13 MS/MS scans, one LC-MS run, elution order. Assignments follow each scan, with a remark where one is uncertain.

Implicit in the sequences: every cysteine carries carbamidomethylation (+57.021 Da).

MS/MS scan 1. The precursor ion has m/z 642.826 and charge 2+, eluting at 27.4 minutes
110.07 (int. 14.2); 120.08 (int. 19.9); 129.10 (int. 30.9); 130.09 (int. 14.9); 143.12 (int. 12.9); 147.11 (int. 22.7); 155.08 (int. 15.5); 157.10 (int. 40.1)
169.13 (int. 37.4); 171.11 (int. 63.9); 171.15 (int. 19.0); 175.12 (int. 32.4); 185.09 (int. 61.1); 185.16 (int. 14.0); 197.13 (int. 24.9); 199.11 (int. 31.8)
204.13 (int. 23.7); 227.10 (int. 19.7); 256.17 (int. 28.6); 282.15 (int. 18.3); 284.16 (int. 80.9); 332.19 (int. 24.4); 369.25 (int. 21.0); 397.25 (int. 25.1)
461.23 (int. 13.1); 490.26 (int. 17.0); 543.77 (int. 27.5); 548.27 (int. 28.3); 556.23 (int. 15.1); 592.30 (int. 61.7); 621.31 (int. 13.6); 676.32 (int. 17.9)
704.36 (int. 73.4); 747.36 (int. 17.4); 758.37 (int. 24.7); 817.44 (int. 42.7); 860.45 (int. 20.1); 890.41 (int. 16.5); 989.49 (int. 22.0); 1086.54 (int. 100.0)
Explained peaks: 175.12 -> y1 +R; 490.26 -> y4 +ISD; 676.32 -> y6 +AD; 747.36 -> y7 +A; 860.45 -> y8 +L; 989.49 -> y9 +E; 1086.54 -> y10 +P; 543.77 -> y10²⁺; 592.30 -> y11²⁺ +P; 199.11 -> b2 +TP; 171.11 -> a2; 256.17 -> LAA internal
Suggested sequence: TPPELAADISDR
Posterior probability: 0.99
Runners-up: none found
Elemental formula: C54H89N15O21; Backbone bonds with an ion: 8 of 11

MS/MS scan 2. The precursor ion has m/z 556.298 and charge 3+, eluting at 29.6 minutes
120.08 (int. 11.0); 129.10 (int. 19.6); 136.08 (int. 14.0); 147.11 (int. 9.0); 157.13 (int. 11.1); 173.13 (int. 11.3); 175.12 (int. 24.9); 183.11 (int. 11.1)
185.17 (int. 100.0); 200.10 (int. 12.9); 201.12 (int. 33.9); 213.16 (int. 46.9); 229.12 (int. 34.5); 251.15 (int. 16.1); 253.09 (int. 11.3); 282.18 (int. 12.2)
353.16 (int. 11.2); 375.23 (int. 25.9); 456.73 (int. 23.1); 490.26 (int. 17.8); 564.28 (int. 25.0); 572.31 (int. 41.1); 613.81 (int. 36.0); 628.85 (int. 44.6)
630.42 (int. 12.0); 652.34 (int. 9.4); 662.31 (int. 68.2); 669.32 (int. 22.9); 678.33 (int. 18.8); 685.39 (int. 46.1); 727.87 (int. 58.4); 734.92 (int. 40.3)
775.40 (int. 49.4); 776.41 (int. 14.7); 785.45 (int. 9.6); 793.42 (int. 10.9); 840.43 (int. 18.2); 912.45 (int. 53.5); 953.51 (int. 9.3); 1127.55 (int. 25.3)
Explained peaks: 175.12 -> y1 +R; 375.23 -> y3 +TV; 490.26 -> y4 +D; 662.31 -> y6 +GD; 775.40 -> y7 +L; 912.45 -> y8 +H; 456.73 -> y8²⁺; 1127.55 -> y10 +SQ; 564.28 -> y10²⁺; 613.81 -> y11²⁺ +V; 678.33 -> y12²⁺ +E; 727.87 -> y13²⁺ +V; 213.16 -> b2 +LV; 669.32 -> y12-H2O²⁺; 185.17 -> a2; 173.13 -> TV-CO internal; 183.11 -> TV-H2O internal; 201.12 -> TV internal; 229.12 -> VE internal; 251.15 -> HL internal; 353.16 -> SQH internal
Suggested sequence: LVVEVSQHLGDDTVR
Posterior probability: 0.99
Runners-up: none found
Elemental formula: C71H119N21O25; Backbone bonds with an ion: 10 of 14

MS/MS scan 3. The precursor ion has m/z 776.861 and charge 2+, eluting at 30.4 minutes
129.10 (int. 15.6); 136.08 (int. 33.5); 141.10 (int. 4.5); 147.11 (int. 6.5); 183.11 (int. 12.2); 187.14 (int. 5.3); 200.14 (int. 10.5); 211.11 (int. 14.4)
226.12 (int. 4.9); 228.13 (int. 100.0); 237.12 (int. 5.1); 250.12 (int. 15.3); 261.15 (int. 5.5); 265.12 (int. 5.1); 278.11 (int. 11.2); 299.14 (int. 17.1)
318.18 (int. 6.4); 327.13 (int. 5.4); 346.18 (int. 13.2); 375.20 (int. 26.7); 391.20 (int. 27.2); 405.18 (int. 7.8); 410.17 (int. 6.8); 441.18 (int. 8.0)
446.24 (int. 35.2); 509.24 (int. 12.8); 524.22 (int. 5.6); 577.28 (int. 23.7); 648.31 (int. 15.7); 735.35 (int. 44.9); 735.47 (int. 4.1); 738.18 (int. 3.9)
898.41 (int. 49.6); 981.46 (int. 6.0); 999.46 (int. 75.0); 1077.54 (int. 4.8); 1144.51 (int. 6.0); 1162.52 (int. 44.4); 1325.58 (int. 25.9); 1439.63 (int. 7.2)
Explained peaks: 147.11 -> y1 +K; 261.15 -> y2 +N; 318.18 -> y3 +G; 375.20 -> y4 +G; 446.24 -> y5 +A; 577.28 -> y6 +M; 648.31 -> y7 +A; 735.35 -> y8 +S; 898.41 -> y9 +Y; 999.46 -> y10 +T; 1162.52 -> y11 +Y; 1325.58 -> y12 +Y; 1439.63 -> y13 +N; 228.13 -> b2 +IN; 391.20 -> b3 +Y; 129.10 -> y1-H2O; 1144.51 -> y11-H2O; 211.11 -> b2-NH3; 200.14 -> a2; 237.12 -> YT-CO internal; 250.12 -> NY-CO internal; 265.12 -> YT internal; 278.11 -> NY internal; 299.14 -> YY-CO internal; 327.13 -> YY internal; 441.18 -> NYY internal; 136.08 -> imm. Y
Suggested sequence: INYYTYSAMAGGNK
Posterior probability: 0.99
Runners-up: none found
Elemental formula: C69H101N17O22S; Backbone bonds with an ion: 13 of 13

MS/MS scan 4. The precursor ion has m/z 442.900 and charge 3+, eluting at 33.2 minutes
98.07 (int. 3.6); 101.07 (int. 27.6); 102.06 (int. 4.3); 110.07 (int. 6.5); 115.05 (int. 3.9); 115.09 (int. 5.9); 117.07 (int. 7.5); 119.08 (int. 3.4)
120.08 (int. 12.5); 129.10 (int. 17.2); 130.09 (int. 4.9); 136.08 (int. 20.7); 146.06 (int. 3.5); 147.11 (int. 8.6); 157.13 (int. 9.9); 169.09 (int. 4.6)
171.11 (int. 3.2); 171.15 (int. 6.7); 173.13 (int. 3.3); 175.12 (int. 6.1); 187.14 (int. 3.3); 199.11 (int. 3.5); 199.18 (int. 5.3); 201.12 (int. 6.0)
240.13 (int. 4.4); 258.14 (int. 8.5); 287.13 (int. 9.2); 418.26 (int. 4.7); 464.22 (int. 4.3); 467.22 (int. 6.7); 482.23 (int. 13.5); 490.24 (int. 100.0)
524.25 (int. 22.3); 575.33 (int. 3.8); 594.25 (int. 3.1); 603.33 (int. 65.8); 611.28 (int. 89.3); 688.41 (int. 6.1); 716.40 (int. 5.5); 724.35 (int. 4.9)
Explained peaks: 467.22 -> y3 +YRE; 524.25 -> y4 +G; 611.28 -> y5 +S; 724.35 -> y6 +I; 490.24 -> b4; 603.33 -> b5 +L; 716.40 -> b6 +I; 287.13 -> y2-NH3; 594.25 -> y5-NH3; 688.41 -> a6; 173.13 -> IS-CO internal; 201.12 -> IS internal; 240.13 -> ISG-H2O internal; 258.14 -> ISG internal; 464.22 -> SGYR internal; 102.06 -> imm. E; 120.08 -> imm. F; 136.08 -> imm. Y
Suggested sequence: RFADLISGYRE
Posterior probability: 0.99
Runners-up: none found
Elemental formula: C59H91N17O18; Backbone bonds with an ion: 5 of 10

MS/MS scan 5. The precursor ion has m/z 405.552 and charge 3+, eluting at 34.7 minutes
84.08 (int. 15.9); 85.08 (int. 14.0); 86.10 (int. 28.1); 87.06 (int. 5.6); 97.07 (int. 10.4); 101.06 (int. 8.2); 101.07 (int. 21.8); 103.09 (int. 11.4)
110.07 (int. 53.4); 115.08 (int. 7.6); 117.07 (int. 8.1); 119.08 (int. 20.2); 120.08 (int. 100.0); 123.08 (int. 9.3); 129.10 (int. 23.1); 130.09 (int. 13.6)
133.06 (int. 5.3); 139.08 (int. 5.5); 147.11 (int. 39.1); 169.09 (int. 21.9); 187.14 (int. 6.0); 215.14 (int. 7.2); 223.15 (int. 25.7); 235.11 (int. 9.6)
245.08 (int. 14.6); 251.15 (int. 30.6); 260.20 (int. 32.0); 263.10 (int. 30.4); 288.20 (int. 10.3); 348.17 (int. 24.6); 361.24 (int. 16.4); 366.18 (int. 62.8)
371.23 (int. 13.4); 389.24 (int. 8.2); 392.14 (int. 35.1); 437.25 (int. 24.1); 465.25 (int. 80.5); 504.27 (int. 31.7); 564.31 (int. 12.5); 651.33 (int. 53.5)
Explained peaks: 147.11 -> y1 +K; 260.20 -> y2 +I; 389.24 -> y3 +E; 504.27 -> y4 +D; 651.33 -> y5 +F; 251.15 -> b2 +HI; 366.18 -> b3 +D; 465.25 -> b4 +V; 564.31 -> b5 +V; 129.10 -> y1-H2O; 130.09 -> y1-NH3; 371.23 -> y3-H2O; 348.17 -> b3-H2O; 223.15 -> a2; 437.25 -> a4; 235.11 -> FD-CO internal; 245.08 -> DE internal; 263.10 -> FD internal; 392.14 -> FDE internal; 84.08 -> imm. K-NH3; 86.10 -> imm. L/I; 110.07 -> imm. H; 120.08 -> imm. F
Suggested sequence: HIDVVFDEIK
Posterior probability: 0.99
Runners-up: none found
Elemental formula: C56H87N13O17; Backbone bonds with an ion: 8 of 9

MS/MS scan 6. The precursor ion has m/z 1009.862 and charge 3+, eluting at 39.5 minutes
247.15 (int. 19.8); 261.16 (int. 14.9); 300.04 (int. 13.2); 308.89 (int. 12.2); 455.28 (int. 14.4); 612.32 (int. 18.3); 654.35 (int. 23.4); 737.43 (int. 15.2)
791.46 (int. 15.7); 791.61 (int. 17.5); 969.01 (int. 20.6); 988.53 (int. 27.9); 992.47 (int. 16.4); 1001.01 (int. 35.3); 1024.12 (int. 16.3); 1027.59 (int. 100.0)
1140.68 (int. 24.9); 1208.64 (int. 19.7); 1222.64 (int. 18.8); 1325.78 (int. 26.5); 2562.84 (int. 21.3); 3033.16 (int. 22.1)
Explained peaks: 261.16 -> y2 +NK; 1027.59 -> y10; 1140.68 -> y11 +L; 1325.78 -> y13 +GK; 1208.64 -> y23²⁺; 247.15 -> b2 +FV; 612.32 -> b5 +VHE; 1001.01 -> b18²⁺
Suggested sequence: FVVHESGKQEDM(ox)VSLGKLPSGGELLINK
Posterior probability: 0.60
Runners-up: none found

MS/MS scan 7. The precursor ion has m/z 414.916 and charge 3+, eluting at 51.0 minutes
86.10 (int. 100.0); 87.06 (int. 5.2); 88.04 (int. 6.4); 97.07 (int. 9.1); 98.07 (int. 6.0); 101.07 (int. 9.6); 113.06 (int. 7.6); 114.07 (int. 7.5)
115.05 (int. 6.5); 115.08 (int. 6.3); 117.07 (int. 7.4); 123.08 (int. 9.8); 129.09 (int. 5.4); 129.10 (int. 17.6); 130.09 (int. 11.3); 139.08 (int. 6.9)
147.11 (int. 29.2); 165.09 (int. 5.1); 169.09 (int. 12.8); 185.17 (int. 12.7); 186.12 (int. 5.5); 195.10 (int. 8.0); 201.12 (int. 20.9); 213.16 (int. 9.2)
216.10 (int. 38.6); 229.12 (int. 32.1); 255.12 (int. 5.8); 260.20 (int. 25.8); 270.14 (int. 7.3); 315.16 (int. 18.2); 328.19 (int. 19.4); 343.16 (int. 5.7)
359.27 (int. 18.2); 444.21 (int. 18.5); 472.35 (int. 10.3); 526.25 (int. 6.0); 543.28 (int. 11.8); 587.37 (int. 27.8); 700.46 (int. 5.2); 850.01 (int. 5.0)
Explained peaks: 147.11 -> y1 +K; 260.20 -> y2 +L; 359.27 -> y3 +V; 472.35 -> y4 +I; 587.37 -> y5 +D; 700.46 -> y6 +L; 216.10 -> b2 +TN; 315.16 -> b3 +V; 444.21 -> b4 +E; 543.28 -> b5 +V; 129.10 -> y1-H2O; 130.09 -> y1-NH3; 526.25 -> b5-NH3; 185.17 -> VL-CO internal; 201.12 -> VE-CO internal; 213.16 -> VL internal; 229.12 -> VE internal; 328.19 -> VEV internal; 86.10 -> imm. L/I; 87.06 -> imm. N; 88.04 -> imm. D
Suggested sequence: TNVEVLDIVLK
Posterior probability: 0.99
Runners-up: none found
Elemental formula: C56H99N13O18; Backbone bonds with an ion: 9 of 10

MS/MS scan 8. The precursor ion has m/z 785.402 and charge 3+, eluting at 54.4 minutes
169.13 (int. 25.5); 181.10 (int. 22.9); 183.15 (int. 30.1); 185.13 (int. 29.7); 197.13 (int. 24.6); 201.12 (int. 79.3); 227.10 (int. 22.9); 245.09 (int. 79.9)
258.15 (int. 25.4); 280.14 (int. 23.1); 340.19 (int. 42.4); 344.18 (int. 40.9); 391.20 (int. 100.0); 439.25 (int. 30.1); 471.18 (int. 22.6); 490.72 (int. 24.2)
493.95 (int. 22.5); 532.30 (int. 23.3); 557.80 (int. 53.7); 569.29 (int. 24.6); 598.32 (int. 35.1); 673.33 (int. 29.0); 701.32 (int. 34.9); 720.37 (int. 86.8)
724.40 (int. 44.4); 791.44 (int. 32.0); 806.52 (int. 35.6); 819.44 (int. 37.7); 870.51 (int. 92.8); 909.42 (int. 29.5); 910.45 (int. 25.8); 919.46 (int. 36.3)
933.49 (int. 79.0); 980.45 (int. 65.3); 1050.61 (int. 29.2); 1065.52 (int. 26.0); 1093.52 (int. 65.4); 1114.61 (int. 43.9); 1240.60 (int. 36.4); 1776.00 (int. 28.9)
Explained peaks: 391.20 -> y3 +PM(ox)K; 870.51 -> y8; 1114.61 -> y10 +PM(ox); 557.80 -> y10²⁺; 280.14 -> b3 +AAH; 909.42 -> b9; 980.45 -> b10 +A; 490.72 -> b10²⁺; 1093.52 -> b11 +L; 1240.60 -> b12 +F; 806.52 -> y8-CH4SO
Suggested sequence: AAHLPGMCAALFPM(ox)PVIGIPM(ox)K
Posterior probability: 0.90
Runners-up: none found
Elemental formula: C106H172N26O26S4; Backbone bonds with an ion: 7 of 21

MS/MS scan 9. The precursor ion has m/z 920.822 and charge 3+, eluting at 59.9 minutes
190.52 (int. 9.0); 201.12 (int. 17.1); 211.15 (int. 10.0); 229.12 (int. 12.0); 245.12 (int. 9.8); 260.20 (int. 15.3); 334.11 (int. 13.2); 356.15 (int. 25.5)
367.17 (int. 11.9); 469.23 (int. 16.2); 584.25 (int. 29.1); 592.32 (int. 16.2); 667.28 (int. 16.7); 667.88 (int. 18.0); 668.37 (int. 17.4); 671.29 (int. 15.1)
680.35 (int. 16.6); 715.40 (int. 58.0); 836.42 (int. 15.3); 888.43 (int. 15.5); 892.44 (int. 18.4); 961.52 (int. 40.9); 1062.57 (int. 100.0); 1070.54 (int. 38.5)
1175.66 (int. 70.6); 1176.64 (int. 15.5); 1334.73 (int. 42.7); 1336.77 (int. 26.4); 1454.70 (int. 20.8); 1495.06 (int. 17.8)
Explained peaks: 260.20 -> y2 +LK; 961.52 -> y9; 1062.57 -> y10 +T; 1175.66 -> y11 +L; 715.40 -> b7; 1070.54 -> b10 +PEE; 592.32 -> b11²⁺ +I; 1454.70 -> b14-H2O; 201.12 -> SL internal; 229.12 -> ID internal; 356.15 -> PEE internal; 469.23 -> PEEI internal; 584.25 -> PEEID internal; 671.29 -> PEEIDS internal
Suggested sequence: KTGITDVPEEIDSSLLTDEASVSLLK
Posterior probability: 0.90
Runners-up: none found
Elemental formula: C119H202N28O46; Backbone bonds with an ion: 7 of 25

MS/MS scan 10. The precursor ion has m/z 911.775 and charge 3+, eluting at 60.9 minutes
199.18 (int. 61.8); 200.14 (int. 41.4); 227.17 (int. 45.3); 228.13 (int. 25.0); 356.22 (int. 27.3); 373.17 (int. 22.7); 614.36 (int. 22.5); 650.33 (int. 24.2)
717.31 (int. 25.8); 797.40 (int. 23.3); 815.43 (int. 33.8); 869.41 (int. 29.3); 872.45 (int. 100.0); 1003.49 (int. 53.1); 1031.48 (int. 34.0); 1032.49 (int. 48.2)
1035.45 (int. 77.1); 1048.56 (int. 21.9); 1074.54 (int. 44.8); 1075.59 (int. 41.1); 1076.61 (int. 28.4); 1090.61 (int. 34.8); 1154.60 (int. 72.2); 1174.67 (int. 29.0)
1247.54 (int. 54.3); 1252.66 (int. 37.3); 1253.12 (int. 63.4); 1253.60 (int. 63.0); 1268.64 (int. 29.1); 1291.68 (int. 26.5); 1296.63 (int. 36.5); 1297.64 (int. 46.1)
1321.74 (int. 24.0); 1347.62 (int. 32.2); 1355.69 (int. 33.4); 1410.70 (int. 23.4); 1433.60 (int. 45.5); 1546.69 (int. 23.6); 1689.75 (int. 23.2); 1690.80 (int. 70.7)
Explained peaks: 614.36 -> y6; 815.43 -> y9 +GGS; 872.45 -> y10 +G; 1003.49 -> y11 +M; 1074.54 -> y12 +A; 1035.45 -> b9; 1247.54 -> b11 +PD; 1433.60 -> b12 +W; 717.31 -> b12²⁺; 1546.69 -> b13 +I; 200.14 -> y2-H2O; 797.40 -> y9-H2O
Suggested sequence: GAEVMRDFEPDWIIAMGGGSPIDAAK
Posterior probability: 0.85
Runners-up: none found
Elemental formula: C120H185N31O38S2; Backbone bonds with an ion: 9 of 25
Looks chimeric with: EILLSNPLFFGATM(ox)VR/2 at m/z 912.49, with 356.22 -> b3; 650.33 -> y6; 1154.60 -> y10; 1268.64 -> y11

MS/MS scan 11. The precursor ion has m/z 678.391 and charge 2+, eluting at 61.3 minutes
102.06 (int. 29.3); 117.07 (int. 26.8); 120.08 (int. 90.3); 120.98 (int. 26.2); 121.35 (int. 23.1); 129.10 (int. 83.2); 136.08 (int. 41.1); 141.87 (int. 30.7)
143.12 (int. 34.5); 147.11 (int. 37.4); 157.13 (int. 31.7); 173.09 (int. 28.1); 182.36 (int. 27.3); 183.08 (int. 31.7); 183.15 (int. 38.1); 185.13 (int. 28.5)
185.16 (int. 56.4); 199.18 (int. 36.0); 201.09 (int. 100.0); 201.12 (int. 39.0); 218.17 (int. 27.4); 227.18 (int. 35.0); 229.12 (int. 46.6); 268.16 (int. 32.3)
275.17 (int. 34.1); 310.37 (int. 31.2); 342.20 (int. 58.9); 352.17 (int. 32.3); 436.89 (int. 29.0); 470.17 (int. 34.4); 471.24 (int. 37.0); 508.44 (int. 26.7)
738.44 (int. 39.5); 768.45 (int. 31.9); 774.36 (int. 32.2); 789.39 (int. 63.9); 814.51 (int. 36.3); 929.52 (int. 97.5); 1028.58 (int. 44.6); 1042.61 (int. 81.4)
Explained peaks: 147.11 -> y1 +K; 275.17 -> y2 +Q; 814.51 -> y7; 929.52 -> y8 +D; 1042.61 -> y9 +L; 201.09 -> b2 +EA; 768.45 -> b7; 129.10 -> y1-H2O; 342.20 -> y6-H2O²⁺; 183.08 -> b2-H2O; 102.06 -> a1; 173.09 -> a2; 471.24 -> DILE internal
Suggested sequence: EAILDILELAQK
Posterior probability: 0.90
Runners-up: none found
Elemental formula: C61H106N14O20; Backbone bonds with an ion: 7 of 11

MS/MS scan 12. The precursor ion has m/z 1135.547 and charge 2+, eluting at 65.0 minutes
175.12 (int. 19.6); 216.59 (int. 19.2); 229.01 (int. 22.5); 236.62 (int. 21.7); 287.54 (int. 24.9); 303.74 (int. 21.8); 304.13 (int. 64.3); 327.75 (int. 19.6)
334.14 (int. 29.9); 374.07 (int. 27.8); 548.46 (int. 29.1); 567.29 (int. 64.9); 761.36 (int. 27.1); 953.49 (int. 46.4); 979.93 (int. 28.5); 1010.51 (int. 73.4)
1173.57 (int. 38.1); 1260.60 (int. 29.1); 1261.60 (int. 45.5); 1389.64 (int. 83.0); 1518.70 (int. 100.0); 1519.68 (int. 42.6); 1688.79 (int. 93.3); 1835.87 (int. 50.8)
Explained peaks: 175.12 -> y1 +R; 567.29 -> y5; 953.49 -> y8 +CLI; 1010.51 -> y9 +G; 1173.57 -> y10 +Y; 1389.64 -> y12 +ES; 1518.70 -> y13 +E; 1688.79 -> y15 +GL; 1835.87 -> y16 +F; 304.13 -> b3-H2O
Suggested sequence: GTYLFGLEESYGCLIGTYAR
Posterior probability: 0.90
Runners-up: none found
Elemental formula: C103H152N24O32S; Backbone bonds with an ion: 9 of 19

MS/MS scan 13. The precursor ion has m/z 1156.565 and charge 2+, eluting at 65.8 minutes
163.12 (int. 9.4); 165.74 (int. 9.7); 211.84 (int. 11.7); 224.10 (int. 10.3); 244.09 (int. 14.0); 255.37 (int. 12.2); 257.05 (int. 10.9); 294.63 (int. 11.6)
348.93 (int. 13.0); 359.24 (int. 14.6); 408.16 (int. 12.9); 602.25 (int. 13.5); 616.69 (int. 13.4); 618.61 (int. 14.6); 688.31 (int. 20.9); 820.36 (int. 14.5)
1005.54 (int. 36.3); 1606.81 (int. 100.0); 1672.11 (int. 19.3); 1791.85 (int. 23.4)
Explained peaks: 359.24 -> y3 +AIR; 1005.54 -> y9; 1606.81 -> y14; 408.16 -> b3 +EMF; 688.31 -> b6-H2O; 244.09 -> NE internal
Suggested sequence: EMFLNAPFNENPAMLYAAIR
Posterior probability: 0.60
Runners-up: none found

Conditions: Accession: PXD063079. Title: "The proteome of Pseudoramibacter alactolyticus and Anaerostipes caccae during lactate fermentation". The study covers Anaerostipes caccae and Pseudoramibacter alactolyticus. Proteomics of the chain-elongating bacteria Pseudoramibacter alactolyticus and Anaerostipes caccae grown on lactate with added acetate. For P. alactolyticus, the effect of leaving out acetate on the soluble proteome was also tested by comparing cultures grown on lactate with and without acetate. The sample: material: cells; time: mid-exponential phase. Digested with trypsin. Peptides were fragmented with HCD and the spectra were recorded on Q Exactive.